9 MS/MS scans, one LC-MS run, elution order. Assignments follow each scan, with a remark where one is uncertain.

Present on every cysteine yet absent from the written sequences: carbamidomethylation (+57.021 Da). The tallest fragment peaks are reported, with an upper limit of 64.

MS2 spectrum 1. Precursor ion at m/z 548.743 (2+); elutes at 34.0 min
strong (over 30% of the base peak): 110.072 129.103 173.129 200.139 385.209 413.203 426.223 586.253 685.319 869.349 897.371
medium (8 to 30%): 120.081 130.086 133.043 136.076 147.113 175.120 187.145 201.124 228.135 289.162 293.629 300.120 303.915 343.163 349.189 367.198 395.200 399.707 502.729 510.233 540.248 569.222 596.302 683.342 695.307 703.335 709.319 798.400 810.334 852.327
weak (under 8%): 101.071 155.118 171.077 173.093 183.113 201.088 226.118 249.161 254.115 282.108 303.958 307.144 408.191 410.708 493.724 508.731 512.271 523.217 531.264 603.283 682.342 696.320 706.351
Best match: NICSVDTCK 99%
Taxon: Mus musculus
Neutral mass: 1095.471 Da
Labelled peaks: 200.14 -> a2+, 869.35 -> y7+, 129.10 -> y1-H2O+, 147.11 -> y1+, 709.32 -> y6+, 228.14 -> b2+, 130.09 -> y1-NH3+, 133.04 -> Imm-C(cam), 852.33 -> y7-NH3+, 523.22 -> y4+, 307.14 -> y2+, 408.19 -> y3+

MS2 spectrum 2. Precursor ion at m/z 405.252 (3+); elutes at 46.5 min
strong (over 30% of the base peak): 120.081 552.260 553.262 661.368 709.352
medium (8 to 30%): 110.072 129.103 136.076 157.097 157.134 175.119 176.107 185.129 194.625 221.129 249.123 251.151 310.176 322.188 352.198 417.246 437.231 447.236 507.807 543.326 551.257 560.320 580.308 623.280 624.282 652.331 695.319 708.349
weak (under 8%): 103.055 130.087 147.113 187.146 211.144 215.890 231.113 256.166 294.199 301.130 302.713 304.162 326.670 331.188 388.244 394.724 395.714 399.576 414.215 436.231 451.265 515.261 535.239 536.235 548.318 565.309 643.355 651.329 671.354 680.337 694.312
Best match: KALLTLADGRR 90%
Taxon: Mus musculus
Neutral mass: 1212.734 Da
Labelled peaks: 543.33 -> y10++, 507.81 -> y9++, 175.12 -> y1+, 194.63 -> y3++, 399.58 -> parent-NH3+++, 451.27 -> y8++, 394.72 -> y7++, 388.24 -> y3+

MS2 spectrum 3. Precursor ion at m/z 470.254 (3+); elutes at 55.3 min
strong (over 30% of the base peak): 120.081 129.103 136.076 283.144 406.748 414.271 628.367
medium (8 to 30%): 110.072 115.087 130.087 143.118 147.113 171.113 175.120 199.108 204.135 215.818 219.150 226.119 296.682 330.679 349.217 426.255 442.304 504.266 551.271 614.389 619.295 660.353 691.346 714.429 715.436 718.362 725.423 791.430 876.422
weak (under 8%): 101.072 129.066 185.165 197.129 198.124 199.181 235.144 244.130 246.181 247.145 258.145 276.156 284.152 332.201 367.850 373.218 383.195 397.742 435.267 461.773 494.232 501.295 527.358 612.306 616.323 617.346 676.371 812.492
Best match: LQHQLAVDLDEK 90%
Taxon: Mus musculus
Neutral mass: 1407.740 Da
Labelled peaks: 129.10 -> y1-H2O+, 147.11 -> y1+, 130.09 -> y1-NH3+, 619.30 -> y5+, 110.07 -> Imm-H, 504.27 -> y4+, 718.36 -> y6+, 101.07 -> Imm-Q, 276.16 -> y2+, 258.15 -> y2-H2O+
Probably co-isolated: AGPTSLPLGK, charge 2, m/z 470.78; its peaks: 129.07 -> b2+, 204.14 -> y2+, 226.12 -> b3+, 414.27 -> y4+, 527.36 -> y5+, 614.39 -> y6+, 715.44 -> y7+, 812.49 -> y8+

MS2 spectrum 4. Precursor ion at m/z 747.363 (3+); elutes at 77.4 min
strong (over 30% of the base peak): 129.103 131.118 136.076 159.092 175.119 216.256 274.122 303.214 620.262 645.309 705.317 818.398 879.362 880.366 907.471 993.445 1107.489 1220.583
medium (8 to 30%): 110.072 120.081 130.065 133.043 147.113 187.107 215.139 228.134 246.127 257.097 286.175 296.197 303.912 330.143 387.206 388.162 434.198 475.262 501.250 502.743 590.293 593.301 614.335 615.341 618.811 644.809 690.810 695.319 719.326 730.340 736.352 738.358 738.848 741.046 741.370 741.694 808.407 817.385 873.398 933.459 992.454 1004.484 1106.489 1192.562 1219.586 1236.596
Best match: KGFTTCIVTNNWLDDGDKR 99%
Taxon: Mus musculus
Neutral mass: 2239.067 Da
Labelled peaks: 159.09 -> Imm-W, 303.21 -> y2+, 818.40 -> y7+, 705.32 -> y6+, 175.12 -> y1+, 907.47 -> b8+, 741.69 -> parent-NH3+++, 808.41 -> b7+, 1219.59 -> b11-NH3+, 695.32 -> b6+, 1236.60 -> b11+, 741.37 -> parent-H2O+++, 817.39 -> b14-NH3++, 1004.48 -> y8+, 590.29 -> y5+, 475.26 -> y4+, 618.81 -> b11++, 133.04 -> Imm-C(cam), 502.74 -> y8++, 120.08 -> Imm-F, 330.14 -> internal TNN
Probably co-isolated: LCLNICVGESGDR, charge 2, m/z 746.85; its peaks: 274.12 -> b2+, 387.21 -> b3+, 434.20 -> y4+, 501.25 -> b4+, 614.34 -> b5+, 620.26 -> y6+, 879.36 -> y8+, 1106.49 -> y10+

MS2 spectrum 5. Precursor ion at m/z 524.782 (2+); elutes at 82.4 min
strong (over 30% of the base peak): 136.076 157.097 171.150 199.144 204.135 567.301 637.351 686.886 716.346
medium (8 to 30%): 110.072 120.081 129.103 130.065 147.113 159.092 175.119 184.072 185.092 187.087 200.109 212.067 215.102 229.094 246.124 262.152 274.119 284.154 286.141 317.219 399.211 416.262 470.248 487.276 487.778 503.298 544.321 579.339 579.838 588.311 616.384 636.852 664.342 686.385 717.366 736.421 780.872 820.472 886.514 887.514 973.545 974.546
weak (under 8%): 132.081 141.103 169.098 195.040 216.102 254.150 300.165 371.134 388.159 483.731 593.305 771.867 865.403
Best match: NNGFIWIGK 90%
Taxon: Mus musculus
Neutral mass: 1047.549 Da
Labelled peaks: 204.14 -> y2+, 503.30 -> y4+, 159.09 -> Imm-W, 129.10 -> y1-H2O+, 317.22 -> y3+, 616.38 -> y5+, 120.08 -> Imm-F, 212.07 -> b2-NH3+, 229.09 -> b2+, 820.47 -> y7+, 147.11 -> y1+
Probably co-isolated: VVVDALSGLKGDLAGR, charge 3, m/z 523.97; its peaks: 175.12 -> y1+, 199.14 -> b2+, 416.26 -> y4+, 588.31 -> y6+, 886.51 -> y9+, 973.55 -> y10+

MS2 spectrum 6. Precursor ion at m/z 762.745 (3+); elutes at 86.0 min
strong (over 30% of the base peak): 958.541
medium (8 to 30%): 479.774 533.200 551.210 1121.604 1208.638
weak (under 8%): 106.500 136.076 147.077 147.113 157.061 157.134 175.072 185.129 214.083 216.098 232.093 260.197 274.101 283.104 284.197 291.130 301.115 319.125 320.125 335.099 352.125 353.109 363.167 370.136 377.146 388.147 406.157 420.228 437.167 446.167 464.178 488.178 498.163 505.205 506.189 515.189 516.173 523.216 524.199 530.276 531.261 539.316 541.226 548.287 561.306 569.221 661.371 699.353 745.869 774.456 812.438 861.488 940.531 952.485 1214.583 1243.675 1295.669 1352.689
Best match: LAVVNGAMVSTPHYSSGLLIEK 60%; else none of these 40%
Neutral mass: 2285.213 Da
Labelled peaks: 136.08 -> Imm-Y, 185.13 -> b2+, 284.20 -> b3+, 147.11 -> y1+, 952.49 -> y18++, 1243.68 -> y11+, 157.13 -> a2+

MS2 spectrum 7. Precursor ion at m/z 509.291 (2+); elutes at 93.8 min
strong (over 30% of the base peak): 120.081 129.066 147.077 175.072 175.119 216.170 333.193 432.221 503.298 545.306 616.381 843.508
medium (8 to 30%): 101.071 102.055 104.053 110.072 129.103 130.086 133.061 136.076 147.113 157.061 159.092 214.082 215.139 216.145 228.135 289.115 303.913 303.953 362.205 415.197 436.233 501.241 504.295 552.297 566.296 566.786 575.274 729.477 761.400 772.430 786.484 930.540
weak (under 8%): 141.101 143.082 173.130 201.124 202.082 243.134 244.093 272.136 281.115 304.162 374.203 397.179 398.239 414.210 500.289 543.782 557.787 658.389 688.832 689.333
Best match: SSGGLLGLWK 99%
Taxon: Mus musculus
Neutral mass: 1016.567 Da
Labelled peaks: 843.51 -> y8+, 147.08 -> a2+, 175.07 -> b2+, 503.30 -> y4+, 616.38 -> y5+, 333.19 -> y2+, 786.48 -> y7+, 147.11 -> y1+, 129.10 -> y1-H2O+, 214.08 -> b3-H2O+, 157.06 -> b2-H2O+, 289.12 -> b4+, 228.14 -> internal GGL, 159.09 -> Imm-W, 729.48 -> y6+, 130.09 -> y1-NH3+, 930.54 -> y9+, 500.29 -> parent-H2O++, 202.08 -> internal SGG
Probably co-isolated: RDFKVDQEIMNIIQER, charge 4, m/z 509.27; its peaks: 175.12 -> y1+, 272.14 -> b2+, 304.16 -> y2+, 432.22 -> y3+, 545.31 -> y4+, 658.39 -> y5+, 761.40 -> b6+, 772.43 -> y6+

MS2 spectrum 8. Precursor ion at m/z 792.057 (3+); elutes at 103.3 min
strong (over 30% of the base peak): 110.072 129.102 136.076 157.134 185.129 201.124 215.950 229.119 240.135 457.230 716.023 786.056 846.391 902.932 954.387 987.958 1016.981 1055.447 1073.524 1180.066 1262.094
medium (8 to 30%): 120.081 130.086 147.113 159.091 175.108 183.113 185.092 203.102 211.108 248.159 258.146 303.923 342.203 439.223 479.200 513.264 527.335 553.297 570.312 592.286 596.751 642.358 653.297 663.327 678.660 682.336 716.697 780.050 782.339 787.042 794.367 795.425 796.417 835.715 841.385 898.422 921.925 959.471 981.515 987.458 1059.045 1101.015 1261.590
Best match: EVLDILKEELHTCMALSGCR 99%
Taxon: Mus musculus
Neutral mass: 2373.149 Da
Labelled peaks: 786.06 -> parent-H2O+++, 201.12 -> a2+, 229.12 -> b2+, 185.13 -> internal AL, 902.93 -> y15++, 110.07 -> Imm-H, 846.39 -> y14++, 157.13 -> internal AL-CO, 1055.45 -> y9+, 1073.52 -> y18++, 716.02 -> y18+++, 954.39 -> y8+, 1016.98 -> y17++, 240.14 -> internal KE-H2O, 457.23 -> b4+, 596.75 -> y10++, 959.47 -> y16++, 663.33 -> y6+, 342.20 -> b3+, 794.37 -> y7+, 439.22 -> b4-H2O+, 258.15 -> internal KE, 782.34 -> y13++, 592.29 -> y5+, 653.30 -> y11++, 479.20 -> y4+, 211.11 -> b2-H2O+, 570.31 -> b5+

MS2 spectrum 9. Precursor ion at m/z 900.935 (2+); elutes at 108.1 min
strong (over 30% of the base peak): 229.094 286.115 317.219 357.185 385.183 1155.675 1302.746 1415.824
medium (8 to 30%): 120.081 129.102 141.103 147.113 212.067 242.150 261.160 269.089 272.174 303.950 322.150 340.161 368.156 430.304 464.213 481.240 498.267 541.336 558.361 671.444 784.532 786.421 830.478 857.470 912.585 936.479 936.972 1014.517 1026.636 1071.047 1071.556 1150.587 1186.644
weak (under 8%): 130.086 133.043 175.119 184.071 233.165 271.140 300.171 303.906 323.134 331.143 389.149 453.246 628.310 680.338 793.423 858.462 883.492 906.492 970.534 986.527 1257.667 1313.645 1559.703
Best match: LQDMYDELLMTVSSR 90%
Taxon: Mus musculus
Neutral mass: 1799.855 Da
Labelled peaks: 242.15 -> b2+, 1150.59 -> y10+, 1559.70 -> y13+, 175.12 -> y1+, 1313.65 -> y11+, 680.34 -> y6+, 793.42 -> y7+
Probably co-isolated: NNGVLFENQLLQIGLK, charge 2, m/z 900.51; its peaks: 147.11 -> y1+, 229.09 -> b2+, 286.12 -> b3+, 317.22 -> y3+, 385.18 -> b4+, 430.30 -> y4+, 498.27 -> b5+, 558.36 -> y5+, 671.44 -> y6+, 784.53 -> y7+, 912.59 -> y8+, 1026.64 -> y9+, 1155.68 -> y10+, 1302.75 -> y11+, 1415.82 -> y12+

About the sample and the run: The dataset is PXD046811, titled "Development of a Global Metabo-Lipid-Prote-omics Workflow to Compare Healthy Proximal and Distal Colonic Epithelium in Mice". Sample origin: Mus musculus. Recorded for this sample: genotype: wild type; health: healthy. Proteolysis was carried out with trypsin. Precursors were fragmented using HCD; instrument: Q Exactive HF-X.